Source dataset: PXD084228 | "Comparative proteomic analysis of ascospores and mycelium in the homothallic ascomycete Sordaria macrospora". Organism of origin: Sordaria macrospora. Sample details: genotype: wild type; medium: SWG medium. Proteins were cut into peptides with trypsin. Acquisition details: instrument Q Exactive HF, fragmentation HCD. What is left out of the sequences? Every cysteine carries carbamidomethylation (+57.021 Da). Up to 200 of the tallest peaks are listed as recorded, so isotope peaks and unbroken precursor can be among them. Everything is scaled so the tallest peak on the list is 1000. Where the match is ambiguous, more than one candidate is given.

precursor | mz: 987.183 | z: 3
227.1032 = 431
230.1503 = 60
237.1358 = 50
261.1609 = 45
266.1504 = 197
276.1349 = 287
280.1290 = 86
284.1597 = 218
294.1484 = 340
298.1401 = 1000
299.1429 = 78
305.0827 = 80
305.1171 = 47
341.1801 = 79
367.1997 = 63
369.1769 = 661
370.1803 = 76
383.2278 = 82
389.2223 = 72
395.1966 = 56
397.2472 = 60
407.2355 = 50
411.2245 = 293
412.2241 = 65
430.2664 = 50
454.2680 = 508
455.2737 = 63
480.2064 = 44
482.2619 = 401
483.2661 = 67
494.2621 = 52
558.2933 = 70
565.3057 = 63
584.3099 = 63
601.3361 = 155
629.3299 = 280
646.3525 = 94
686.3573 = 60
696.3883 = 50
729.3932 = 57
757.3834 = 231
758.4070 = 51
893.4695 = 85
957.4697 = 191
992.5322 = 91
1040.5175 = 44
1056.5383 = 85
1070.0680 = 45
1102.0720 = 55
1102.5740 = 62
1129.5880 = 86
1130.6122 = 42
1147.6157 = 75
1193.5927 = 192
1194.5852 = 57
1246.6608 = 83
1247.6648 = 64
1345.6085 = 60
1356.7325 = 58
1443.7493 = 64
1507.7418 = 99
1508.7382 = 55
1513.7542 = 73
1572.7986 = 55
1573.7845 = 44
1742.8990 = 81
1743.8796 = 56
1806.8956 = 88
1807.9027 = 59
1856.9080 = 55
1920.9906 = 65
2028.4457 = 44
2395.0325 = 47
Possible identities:
  APEALFQPSVLGLESGGIHVTTFNSIM[Oxidation]K	0.90
PTMs: oxidation on M27; Elemental formula: C133H211N33O41S; Explained intensity: 81%; Bonds covered: 13 of 27; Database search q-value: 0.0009; Neutral mass: 2958.527 Da; Order taken from the database: A1-E3, P8-L11, G12-E14, S15-I18, T21-N24, M27-K28
Annotation: y(2) = 294.1484, y(3) = 407.2355, y(4) = 494.2621, y(8) = 957.4697, y(9) = 1056.5383, y(10) = 1193.5927, y(14) = 1507.7418, y(17) = 1806.8956, y(21)++ = 1102.0720, b(3) = 298.1401, b(4) = 369.1769, b(5) = 482.2619, b(6) = 629.3299, b(7) = 757.3834, y(2)-CH4SO = 230.1503, y(2)-H2O = 276.1349, y(3)-H2O = 389.2223, y(4)-CH4SO = 430.2664, y(8)-CH4SO = 893.4695, y(13)-CH4SO = 1356.7325, y(14)-CH4SO = 1443.7493, y(15)-CH4SO = 1572.7986, y(17)-CH4SO = 1742.8990, y(21)-CH4SO++ = 1070.0680, b(3)-H2O = 280.1290, a(4) = 341.1801, a(5) = 454.2680, a(6) = 601.3361, a(7) = 729.3932, int. PE = 227.1032, int. HV = 237.1358, int. LF = 261.1609, int. PSV-H2O = 266.1504, int. PSV = 284.1597, int. PSVL = 397.2472, int. PEAL = 411.2245, int. PEALF = 558.2933, b(3) M+1 = 299.1429, b(4) M+1 = 370.1803, int. PEAL M+1 = 412.2241, a(5) M+1 = 455.2737, b(5) M+1 = 483.2661, y(21)++ M+1 = 1102.5740, y(14) M+1 = 1508.7382, y(17) M+1 = 1807.9027